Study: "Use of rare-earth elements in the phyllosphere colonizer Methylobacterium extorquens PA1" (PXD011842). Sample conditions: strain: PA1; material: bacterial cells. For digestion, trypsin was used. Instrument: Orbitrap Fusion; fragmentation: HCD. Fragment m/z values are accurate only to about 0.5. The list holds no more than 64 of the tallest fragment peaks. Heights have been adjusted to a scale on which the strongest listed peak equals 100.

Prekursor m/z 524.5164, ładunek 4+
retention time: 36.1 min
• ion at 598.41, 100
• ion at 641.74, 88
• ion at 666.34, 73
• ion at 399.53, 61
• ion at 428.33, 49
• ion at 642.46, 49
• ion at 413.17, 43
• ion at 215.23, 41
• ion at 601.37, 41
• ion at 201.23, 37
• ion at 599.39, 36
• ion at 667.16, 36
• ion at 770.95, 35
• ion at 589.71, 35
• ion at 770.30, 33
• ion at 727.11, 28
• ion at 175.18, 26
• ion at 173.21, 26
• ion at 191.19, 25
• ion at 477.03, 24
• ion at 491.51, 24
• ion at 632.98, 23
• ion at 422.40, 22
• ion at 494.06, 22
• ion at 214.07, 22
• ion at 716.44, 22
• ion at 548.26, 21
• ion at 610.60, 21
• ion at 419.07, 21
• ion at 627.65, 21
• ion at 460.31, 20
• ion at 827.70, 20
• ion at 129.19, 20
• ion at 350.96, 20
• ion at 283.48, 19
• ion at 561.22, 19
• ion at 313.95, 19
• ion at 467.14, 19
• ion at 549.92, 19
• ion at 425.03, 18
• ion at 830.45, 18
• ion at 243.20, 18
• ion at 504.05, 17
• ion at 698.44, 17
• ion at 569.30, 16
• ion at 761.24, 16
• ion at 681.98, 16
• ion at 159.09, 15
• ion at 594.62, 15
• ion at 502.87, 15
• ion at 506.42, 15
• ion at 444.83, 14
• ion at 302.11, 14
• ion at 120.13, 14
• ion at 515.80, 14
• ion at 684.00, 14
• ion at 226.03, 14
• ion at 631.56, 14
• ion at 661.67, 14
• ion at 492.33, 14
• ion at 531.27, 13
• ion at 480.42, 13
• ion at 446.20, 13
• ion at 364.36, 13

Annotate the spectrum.
175.18 is y1, 215.23 is a2, 243.20 is b2, 364.36 is y6++, 399.53 is y10+++, 413.17 is y3, 428.33 is y11+++, 549.92 is y9++, 598.41 is y10++, 627.65 is b12++, 641.74 is y11++, 698.44 is y12++, 727.11 is y13++, 770.30 is y14++

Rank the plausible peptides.
LEAELSGLSPQQDKADHTR [99%]

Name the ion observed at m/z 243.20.
It is b2 at m/z 243.20: the first 2 residues (LE), charge 1+.

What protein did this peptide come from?
Putative GreA/GreB family transcription elongation factor (TK0001_1646, A0A2N9ALM8), residues 45 to 63; number of other genes with the same peptide: 1.